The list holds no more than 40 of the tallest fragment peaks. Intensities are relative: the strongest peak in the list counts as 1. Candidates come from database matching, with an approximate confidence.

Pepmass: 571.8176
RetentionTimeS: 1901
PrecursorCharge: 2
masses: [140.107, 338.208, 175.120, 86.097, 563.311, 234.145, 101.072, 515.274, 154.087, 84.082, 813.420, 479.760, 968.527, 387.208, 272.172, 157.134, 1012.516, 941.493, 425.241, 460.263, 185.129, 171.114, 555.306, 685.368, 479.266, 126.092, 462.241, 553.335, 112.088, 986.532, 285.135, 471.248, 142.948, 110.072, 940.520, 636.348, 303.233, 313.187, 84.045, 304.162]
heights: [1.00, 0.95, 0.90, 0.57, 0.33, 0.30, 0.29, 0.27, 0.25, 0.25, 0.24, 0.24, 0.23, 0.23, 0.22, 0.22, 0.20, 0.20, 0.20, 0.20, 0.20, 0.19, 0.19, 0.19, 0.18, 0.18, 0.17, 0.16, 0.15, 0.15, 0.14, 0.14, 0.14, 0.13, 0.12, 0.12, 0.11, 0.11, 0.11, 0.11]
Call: IAQQLERER
Certainty: 99%
Modifications: none
Elemental formula: C47H83N17O16
Theoretical neutral mass: 1141.6204 Da
Share of listed intensity explained: 49%
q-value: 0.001
From protein: Charged multivesicular body protein 6 (CHMP6, Q96FZ7)
Position in protein: 37-45
Taxon: Homo sapiens
Precursor neutral mass: 1141.621 Da
Residues the ladder does not order: Q4-E6
Explained peaks: 84.05 E-H2O immonium | 86.10 L/I immonium | 101.07 Q immonium | 112.09 R-NH3 immonium | 157.13 a2 | 175.12 y1 | 185.13 b2 | 304.16 y2 | 313.19 b3 | 460.26 y3 | 471.25 y7-NH3++ | 479.76 y7++ | 515.27 y8++ | 563.31 precursor-NH3++ | 685.37 y5-NH3 | 813.42 y6-NH3 | 940.52 a8 | 941.49 y7-NH3 | 968.53 b8 | 1012.52 y8-NH3

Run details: This sample is of Homo sapiens origin. Sample details: strain: U2OS; material: cells (histone gel bands from total extract). Proteins were proteolysed with trypsin. The mass spectrometer used was Q Exactive HF, with HCD as the fragmentation method.